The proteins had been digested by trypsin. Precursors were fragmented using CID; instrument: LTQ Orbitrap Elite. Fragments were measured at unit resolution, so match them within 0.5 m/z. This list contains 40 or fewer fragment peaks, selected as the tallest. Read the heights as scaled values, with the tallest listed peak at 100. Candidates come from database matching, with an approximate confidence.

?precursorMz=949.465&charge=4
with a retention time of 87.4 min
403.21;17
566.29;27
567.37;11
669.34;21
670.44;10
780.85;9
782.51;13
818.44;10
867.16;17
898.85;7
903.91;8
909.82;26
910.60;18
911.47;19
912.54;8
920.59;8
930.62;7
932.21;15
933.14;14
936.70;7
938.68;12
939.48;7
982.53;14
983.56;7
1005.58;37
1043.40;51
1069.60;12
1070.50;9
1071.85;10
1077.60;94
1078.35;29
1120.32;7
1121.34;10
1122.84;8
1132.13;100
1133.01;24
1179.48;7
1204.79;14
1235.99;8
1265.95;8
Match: GLIYNEVHLHAPHAEQLEGFTLQQSAELCYPMR
Estimated confidence: 0.90
Calculated monoisotopic mass: 3793.8345 Da
Precursor neutral mass: 3793.831 Da
Stretches of unproven order: G1-L22, P31-R33
Fragment annotation:
403.21	y3
566.29	y4
567.37	y4 13C
669.34	y5
670.44	y5 13C
782.51	y6
867.16	b23+++
909.82	b24+++
911.47	y7
912.54	y7 13C
938.68	b25+++
982.53	y8
983.56	y8 13C
1005.58	b27+++
1069.60	y9
1070.50	y9 13C
1077.60	b29+++
1235.99	b22++